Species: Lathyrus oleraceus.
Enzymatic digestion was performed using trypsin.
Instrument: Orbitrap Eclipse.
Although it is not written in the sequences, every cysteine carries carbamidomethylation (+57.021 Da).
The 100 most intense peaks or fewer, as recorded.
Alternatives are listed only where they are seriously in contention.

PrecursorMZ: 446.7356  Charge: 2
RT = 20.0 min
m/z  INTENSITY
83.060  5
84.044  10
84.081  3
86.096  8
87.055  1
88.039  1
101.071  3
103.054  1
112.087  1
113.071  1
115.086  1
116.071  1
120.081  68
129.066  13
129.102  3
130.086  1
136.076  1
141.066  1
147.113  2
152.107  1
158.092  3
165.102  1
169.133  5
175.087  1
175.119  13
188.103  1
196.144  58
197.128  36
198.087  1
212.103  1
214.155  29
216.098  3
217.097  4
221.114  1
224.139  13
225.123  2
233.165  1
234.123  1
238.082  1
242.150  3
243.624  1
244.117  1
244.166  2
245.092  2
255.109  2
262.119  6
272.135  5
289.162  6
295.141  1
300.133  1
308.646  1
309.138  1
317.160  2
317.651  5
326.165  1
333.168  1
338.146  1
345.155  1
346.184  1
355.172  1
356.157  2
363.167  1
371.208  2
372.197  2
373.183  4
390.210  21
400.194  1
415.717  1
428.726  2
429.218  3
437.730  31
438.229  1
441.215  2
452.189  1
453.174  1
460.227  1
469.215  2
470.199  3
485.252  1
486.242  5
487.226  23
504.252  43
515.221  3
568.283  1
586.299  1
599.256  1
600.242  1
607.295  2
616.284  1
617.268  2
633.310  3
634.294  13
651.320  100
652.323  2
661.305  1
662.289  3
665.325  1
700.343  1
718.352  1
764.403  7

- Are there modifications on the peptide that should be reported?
  No reportable modification.

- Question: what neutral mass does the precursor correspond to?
  The expression (m/z − 1.00728) × 2 evaluates to 891.457 Da.

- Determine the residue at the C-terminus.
  It is arginine (R).

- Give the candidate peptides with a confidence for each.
  QIFNTNR - 0.99

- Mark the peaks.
  84.04: Imm-Q-NH3; 86.10: Imm-L/I; 87.06: Imm-N; 101.07: a(1); 112.09: Imm-R-NH3; 120.08: Imm-F; 158.09: y(1)-NH3; 175.12: y(1); 188.10: internal NT-CO; 198.09: internal NT-H2O; 214.16: a(2); 216.10: internal NT; 224.14: b(2)-H2O; 225.12: b(2)-NH3; 234.12: internal FN-CO; 242.15: b(2); 243.62: y(4)-H2O++; 244.12: y(4)-NH3++; 262.12: internal FN; 272.14: y(2)-NH3; 289.16: y(2); 317.16: y(5)-H2O++; 317.65: y(5)-NH3++; 326.17: y(5)++; 345.16: internal FNT-H2O; 363.17: internal FNT; 371.21: b(3)-H2O; 372.20: y(3)-H2O; 373.18: y(3)-NH3; 390.21: y(3); 437.73: precursor-H2O++; 438.23: precursor-H2O++ 13C; 485.25: b(4)-H2O; 486.24: y(4)-H2O; 487.23: y(4)-NH3; 504.25: y(4); 586.30: b(5)-H2O; 633.31: y(5)-H2O; 634.29: y(5)-NH3; 651.32: y(5); 652.32: y(5) 13C; 700.34: b(6)-H2O; 718.35: b(6); 764.40: y(6)

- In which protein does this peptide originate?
  Protein Ycf2 (ycf2, D5MAH4, Pisum sativum), residues 1376 to 1382; the same sequence is also encoded elsewhere (other genes: 1).

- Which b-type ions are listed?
  b2 and b6.

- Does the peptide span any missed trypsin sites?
  It has none.